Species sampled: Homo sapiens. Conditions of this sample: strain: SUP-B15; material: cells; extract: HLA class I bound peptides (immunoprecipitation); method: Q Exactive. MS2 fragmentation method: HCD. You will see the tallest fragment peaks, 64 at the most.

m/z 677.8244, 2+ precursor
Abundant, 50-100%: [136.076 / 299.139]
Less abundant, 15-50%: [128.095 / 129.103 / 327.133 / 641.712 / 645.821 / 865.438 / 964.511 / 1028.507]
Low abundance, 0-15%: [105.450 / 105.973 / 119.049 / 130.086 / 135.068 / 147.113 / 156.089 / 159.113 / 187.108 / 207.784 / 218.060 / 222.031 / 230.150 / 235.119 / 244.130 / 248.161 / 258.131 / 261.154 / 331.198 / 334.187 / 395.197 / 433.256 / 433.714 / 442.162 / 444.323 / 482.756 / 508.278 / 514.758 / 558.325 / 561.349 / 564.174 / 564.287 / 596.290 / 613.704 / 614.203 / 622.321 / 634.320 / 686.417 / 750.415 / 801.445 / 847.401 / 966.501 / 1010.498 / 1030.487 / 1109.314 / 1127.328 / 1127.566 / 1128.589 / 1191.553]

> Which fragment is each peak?
129.103 y1-H2O, 130.086 y1-NH3, 136.076 Imm-Y, 147.113 y1, 230.150 y2-H2O, 244.130 internal DK, 248.161 y2, 299.139 a2, 327.133 b2, 331.198 y3-CH4SO, 395.197 y3, 442.162 internal YYD, 482.756 y8-CH4SO 2+, 508.278 y4, 514.758 y8 2+, 558.325 y5-CH4SO, 564.287 y9-CH4SO 2+, 596.290 y9 2+, 622.321 y5, 645.821 prec-CH4SO 2+, 686.417 y6-CH4SO, 750.415 y6, 801.445 y7-CH4SO, 865.438 y7, 964.511 y8-CH4SO, 1010.498 y8-H2O, 1028.507 y8, 1127.566 y9-CH4SO, 1191.553 y9

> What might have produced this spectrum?
YYYDKNIM(+15.99)TK, confident

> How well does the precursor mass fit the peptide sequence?
Compared with the calculated m/z (677.8210), the error amounts to +5.0 ppm.

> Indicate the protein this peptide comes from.
Friend leukemia integration 1 transcription factor (FLI1, Q01543), residues 341 to 350 (not unique: other genes encoding it, 1).

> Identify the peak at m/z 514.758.
m/z 514.758 is y8 2+: the last 8 residues (YDKNIMTK), charge 2+.

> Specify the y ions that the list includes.
y1, y2, y3, y4, y5, y6, y7, y8 and y9.